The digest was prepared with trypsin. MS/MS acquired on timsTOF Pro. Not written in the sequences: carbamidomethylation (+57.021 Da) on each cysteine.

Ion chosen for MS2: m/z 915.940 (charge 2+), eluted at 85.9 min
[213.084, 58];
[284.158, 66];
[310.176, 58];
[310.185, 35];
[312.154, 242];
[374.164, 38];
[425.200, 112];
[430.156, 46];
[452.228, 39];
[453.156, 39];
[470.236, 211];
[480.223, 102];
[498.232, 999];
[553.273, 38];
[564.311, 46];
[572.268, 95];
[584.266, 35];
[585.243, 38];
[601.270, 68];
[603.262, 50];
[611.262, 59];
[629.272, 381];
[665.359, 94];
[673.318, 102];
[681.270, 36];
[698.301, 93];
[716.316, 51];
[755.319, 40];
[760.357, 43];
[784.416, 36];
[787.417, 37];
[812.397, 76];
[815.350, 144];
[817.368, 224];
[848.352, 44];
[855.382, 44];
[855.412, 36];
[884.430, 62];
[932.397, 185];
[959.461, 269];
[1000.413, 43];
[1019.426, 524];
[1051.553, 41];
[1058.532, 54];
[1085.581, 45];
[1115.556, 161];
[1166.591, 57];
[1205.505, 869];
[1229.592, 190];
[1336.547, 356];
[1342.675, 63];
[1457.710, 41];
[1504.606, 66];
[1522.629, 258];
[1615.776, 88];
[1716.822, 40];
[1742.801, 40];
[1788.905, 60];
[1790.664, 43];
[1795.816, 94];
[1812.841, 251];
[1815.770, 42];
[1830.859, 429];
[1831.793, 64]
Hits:
#1 NTGTDLNGVFM(+15.99)TFLER: 99%
Elemental formula: C79H123N21O27S; Monoisotopic mass: 1829.8618 Da; Intensity explained: 23%; Bond coverage: 11 of 15; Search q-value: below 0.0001; Protein: C3/C5 convertase (LOC116064868, A0A8C9YEC5); Location: 336-351
Assignments: {"parent": 1830.86, "y7": 959.46, "y10": 1229.59, "y9": 1115.56, "y5": 665.36, "b7-H2O": 698.30, "y14": 1615.78, "y6": 812.40, "y11": 1342.68, "y8": 1058.53, "b7": 716.32, "y4": 564.31, "b9-NH3": 855.38, "y9-CH4SO": 1051.55, "y12": 1457.71, "b8-H2O": 755.32, "y15": 1716.82, "b4": 374.16, "b6-NH3": 585.24, "b6-H2O": 584.27}